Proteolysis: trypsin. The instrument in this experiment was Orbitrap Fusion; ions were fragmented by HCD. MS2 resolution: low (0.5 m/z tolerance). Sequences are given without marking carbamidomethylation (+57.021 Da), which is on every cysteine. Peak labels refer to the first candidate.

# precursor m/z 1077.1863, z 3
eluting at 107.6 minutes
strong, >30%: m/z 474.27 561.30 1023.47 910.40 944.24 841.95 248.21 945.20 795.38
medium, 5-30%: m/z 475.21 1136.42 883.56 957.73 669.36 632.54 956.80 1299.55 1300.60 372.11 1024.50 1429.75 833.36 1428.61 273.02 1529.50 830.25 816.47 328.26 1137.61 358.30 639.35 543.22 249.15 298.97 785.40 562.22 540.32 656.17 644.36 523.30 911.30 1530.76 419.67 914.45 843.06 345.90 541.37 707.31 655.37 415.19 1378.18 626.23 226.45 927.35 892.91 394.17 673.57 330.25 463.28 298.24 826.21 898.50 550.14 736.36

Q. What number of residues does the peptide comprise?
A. Peptide length = 29 residues.

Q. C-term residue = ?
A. Lysine, i.e. K.

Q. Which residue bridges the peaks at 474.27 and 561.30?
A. That is a gap of 87.03, so it matches serine (S) (residue mass 87.03).

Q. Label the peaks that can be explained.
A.
- y2, 248.21
- y4, 474.27
- y5, 561.30
- y6, 632.54
- y7, 795.38
- y8, 910.40
- y9, 1023.47
- y10, 1136.42
- y12, 1428.61
- y13, 1529.50
- b3, 273.02
- b7, 656.17
- b8, 816.47
- b9, 944.24
- y5-H2O, 543.22
- b7-NH3, 639.35
- b9-NH3, 927.35
- b15-H2O^2, 785.40
- b16-H2O^2, 841.95
- a5, 415.19
- y11 or b23^2, 1299.55
- y4 13C, 475.21
- y5 13C, 562.22
- y8 13C, 911.30
- y9 13C, 1024.50
- y10 13C, 1137.61
- y12 13C, 1429.75

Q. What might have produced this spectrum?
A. SGQIGNVCQPNSLMTLTEYLLDYASPETK (99%)